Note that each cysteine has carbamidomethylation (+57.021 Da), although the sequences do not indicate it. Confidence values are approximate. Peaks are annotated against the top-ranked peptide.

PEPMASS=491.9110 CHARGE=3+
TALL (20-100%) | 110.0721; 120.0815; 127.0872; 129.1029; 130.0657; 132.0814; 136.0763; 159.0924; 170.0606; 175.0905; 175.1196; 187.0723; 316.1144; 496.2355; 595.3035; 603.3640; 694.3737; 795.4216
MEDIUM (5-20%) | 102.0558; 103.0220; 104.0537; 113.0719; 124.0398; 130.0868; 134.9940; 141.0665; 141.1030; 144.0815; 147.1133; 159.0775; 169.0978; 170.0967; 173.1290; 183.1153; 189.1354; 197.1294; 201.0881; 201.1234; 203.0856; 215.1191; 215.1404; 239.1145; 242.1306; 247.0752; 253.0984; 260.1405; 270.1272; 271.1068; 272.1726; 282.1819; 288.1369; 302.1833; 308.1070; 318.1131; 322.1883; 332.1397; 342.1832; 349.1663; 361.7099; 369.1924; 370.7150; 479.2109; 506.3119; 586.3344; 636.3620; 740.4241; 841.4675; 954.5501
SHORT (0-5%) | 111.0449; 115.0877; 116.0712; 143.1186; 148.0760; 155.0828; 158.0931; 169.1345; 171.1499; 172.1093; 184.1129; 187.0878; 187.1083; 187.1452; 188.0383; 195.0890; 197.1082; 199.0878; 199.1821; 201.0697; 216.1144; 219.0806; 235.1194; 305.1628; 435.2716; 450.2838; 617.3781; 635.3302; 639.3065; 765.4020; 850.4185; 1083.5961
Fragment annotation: 175.1196 (y(1)), 322.1883 (y(2)), 435.2716 (y(3)), 506.3119 (y(4)), 603.3640 (y(5)), 302.1833 (y(5)²⁺), 740.4241 (y(6)), 370.7150 (y(6)²⁺), 841.4675 (y(7)), 954.5501 (y(8)), 1083.5961 (y(9)), 635.3302 (y(11)²⁺), 158.0931 (y(1)-NH3), 305.1628 (y(2)-NH3), 586.3344 (y(5)-NH3), 141.0665 (b(2)-CH4SO), 282.1819 (PAI internal), 316.1144 (DAE internal), 102.0558 (immonium E), 104.0537 (immonium M), 110.0721 (immonium H), 120.0815 (immonium F)
Candidate sequences:
1) GM[Oxidation]DAELTHPAIFR (confident)
Calculated mass: 1472.7082 Da; Mass error: +2.0 ppm; Backbone bonds with an ion: 10 of 12; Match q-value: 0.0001; Observed mass: 1472.711 Da; Residues whose order the peaks leave open: G1-M2, D3-A4

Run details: Organisms in this study: Candidatus Kuenenia stuttgartensis and Candidatus Brocadia sapporoensis. The sample: material: enrichment culture biomass. Peptides were generated by digestion with trypsin. MS/MS on Q Exactive, fragmentation by HCD.